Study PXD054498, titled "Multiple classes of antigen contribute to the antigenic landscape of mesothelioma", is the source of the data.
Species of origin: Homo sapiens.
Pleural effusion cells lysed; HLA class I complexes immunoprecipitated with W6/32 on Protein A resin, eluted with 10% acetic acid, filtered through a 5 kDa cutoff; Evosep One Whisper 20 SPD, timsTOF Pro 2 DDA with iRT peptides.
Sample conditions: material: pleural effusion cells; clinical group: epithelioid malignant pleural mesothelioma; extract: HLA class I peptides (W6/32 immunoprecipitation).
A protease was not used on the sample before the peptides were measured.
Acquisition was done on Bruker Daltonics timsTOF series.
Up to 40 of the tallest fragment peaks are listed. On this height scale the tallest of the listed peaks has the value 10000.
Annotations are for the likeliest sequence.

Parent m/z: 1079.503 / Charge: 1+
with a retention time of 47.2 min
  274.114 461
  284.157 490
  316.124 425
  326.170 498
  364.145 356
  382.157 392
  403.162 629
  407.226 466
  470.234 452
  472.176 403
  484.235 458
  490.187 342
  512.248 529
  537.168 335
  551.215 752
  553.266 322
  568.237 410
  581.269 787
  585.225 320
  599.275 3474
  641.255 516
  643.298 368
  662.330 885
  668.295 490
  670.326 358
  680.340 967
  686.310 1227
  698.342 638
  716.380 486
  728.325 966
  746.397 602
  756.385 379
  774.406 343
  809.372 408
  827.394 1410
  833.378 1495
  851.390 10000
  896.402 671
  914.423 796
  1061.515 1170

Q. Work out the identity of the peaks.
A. 274.114 -> SW internal; 284.157 -> PVS internal; 316.124 -> WE internal; 326.170 -> b3; 364.145 -> y3-H2O; 382.157 -> y3; 403.162 -> SWE internal; 407.226 -> b4-H2O; 470.234 -> PVSW internal; 490.187 -> SWES internal; 568.237 -> y4; 599.275 -> PVSWE internal; 680.340 -> b6-H2O; 686.310 -> PVSWES internal; 698.342 -> b6; 809.372 -> b7-H2O; 827.394 -> b7; 833.378 -> y7-H2O; 851.390 -> y7; 896.402 -> b8-H2O; 914.423 -> b8

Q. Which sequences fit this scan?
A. EVPVSWESF (confident)

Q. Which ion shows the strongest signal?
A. The m/z 851.390 peak is y7, meaning the last 7 residues (PVSWESF), charge 1+.